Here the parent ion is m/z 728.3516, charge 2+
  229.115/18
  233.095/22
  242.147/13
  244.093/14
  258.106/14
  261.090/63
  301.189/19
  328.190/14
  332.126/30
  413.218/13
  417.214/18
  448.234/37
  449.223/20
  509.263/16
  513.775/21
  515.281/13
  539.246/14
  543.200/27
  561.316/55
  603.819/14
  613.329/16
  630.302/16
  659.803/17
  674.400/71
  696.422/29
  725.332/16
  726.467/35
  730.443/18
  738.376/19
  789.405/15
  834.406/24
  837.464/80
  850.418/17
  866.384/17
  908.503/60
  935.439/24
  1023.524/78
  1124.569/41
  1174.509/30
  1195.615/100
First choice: MEATDAYLLC[Carbamidomethyl]LR
Confidence: almost certain
Mods: carbamidomethylation on C10; Formula: C62H102N16O20S2; Matched intensity: 54%; Backbone bonds with an ion: 8 of 11; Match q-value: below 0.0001; Order not shown by the fragments: M1-E2, C10-R12
Assigned peaks: 233.095 = a2; 261.090 = b2; 332.126 = b3; 448.234 = y3; 561.316 = y4; 674.400 = y5; 837.464 = y6; 908.503 = y7; 1023.524 = y8; 1124.569 = y9; 1195.615 = y10

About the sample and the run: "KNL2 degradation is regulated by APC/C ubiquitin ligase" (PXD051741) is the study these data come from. The sample analysed here came from Arabidopsis thaliana. Enzymatic digestion was performed using trypsin. The mass spectrometer used for acquisition was maXis.